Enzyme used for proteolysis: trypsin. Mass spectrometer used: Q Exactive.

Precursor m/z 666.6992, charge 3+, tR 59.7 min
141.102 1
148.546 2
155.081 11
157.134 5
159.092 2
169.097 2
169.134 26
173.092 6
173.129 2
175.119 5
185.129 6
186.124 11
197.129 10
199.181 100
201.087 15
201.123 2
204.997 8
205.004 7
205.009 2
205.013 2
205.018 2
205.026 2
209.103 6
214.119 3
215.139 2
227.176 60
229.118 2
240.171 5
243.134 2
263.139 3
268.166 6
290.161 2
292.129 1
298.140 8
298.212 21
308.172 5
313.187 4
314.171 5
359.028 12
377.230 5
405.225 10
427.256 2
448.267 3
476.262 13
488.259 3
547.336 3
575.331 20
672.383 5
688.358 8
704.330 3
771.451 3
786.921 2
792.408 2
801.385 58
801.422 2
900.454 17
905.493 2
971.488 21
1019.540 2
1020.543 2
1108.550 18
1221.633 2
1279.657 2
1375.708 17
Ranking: {"LLAEPVPGIHAVPSEQNAR": 0.99}
Chemical formula: C88H144N26O27
Bonds covered: 12 of 18
Neutral mass: 1997.076 Da
Peaks accounted for:
141.102 1 n/a
148.546 2 n/a
155.081 11 internal-PG
157.134 5 internal-LA-CO
159.092 2 n/a
169.097 2 n/a
169.134 26 internal-PV-CO
173.092 6 internal-AE-CO
173.129 2 n/a
175.119 5 y1
185.129 6 internal-LA
186.124 11 n/a
197.129 10 internal-PV
199.181 100 a2
201.087 15 internal-AE
201.123 2 n/a
204.997 8 n/a
205.004 7 n/a
205.009 2 n/a
205.013 2 n/a
205.018 2 n/a
205.026 2 n/a
209.103 6 internal-HA
214.119 3 n/a
215.139 2 n/a
227.176 60 b2
229.118 2 n/a
240.171 5 n/a
243.134 2 n/a
263.139 3 n/a
268.166 6 internal-PGI
290.161 2 n/a
292.129 1 n/a
298.140 8 internal-AEP
298.212 21 b3
308.172 5 internal-GIH
313.187 4 n/a
314.171 5 internal-LAE
359.028 12 n/a
377.230 5 n/a
405.225 10 internal-PGIH
427.256 2 b4
448.267 3 n/a
476.262 13 internal-PGIHA
488.259 3 y4
547.336 3 n/a
575.331 20 internal-PGIHAV
672.383 5 n/a
688.358 8 y13(2+)
704.330 3 y6
771.451 3 n/a
786.921 2 n/a
792.408 2 n/a
801.385 58 y7
801.422 2 n/a
900.454 17 y8
905.493 2 n/a
971.488 21 y9
1019.540 2 n/a
1020.543 2 n/a
1108.550 18 y10
1221.633 2 y11
1279.657 2 n/a
1375.708 17 y13